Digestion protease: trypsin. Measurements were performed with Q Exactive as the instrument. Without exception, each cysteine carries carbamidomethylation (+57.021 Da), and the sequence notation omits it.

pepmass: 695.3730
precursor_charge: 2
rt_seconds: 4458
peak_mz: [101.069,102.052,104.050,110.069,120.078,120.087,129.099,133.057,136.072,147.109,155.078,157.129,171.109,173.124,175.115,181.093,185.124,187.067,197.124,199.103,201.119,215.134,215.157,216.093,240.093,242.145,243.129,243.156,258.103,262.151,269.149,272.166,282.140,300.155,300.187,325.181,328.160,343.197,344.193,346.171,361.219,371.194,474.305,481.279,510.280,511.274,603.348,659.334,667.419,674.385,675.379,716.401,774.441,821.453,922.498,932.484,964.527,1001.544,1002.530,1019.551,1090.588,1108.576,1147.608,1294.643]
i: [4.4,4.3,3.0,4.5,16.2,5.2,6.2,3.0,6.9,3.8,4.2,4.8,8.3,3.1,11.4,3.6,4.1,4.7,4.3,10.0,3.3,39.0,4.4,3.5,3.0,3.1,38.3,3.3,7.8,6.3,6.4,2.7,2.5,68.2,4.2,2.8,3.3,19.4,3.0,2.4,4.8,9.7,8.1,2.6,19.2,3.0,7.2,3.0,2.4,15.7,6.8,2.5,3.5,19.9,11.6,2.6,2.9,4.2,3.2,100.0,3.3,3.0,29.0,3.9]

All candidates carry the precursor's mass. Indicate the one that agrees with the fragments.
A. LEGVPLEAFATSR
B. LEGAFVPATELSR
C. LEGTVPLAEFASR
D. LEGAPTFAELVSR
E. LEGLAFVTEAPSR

(D)
Matching the b and y ions to the spectrum gives 4 for A, 7 for B, 4 for C, 13 for D and 4 for E.

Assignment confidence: confident
Fragment annotation: 262.15 y2+ +SR, 361.22 y3+ +V, 474.31 y4+ +L, 603.35 y5+ +E, 674.39 y6+ +A, 821.45 y7+ +F, 922.50 y8+ +T, 1019.55 y9+ +P, 510.28 y9++, 1090.59 y10+ +A, 1147.61 y11+ +G, 300.16 b3+ +LEG, 371.19 b4+ +A, 344.19 y3-NH3+, 1001.54 y9-H2O+, 1002.53 y9-NH3+, 343.20 a4+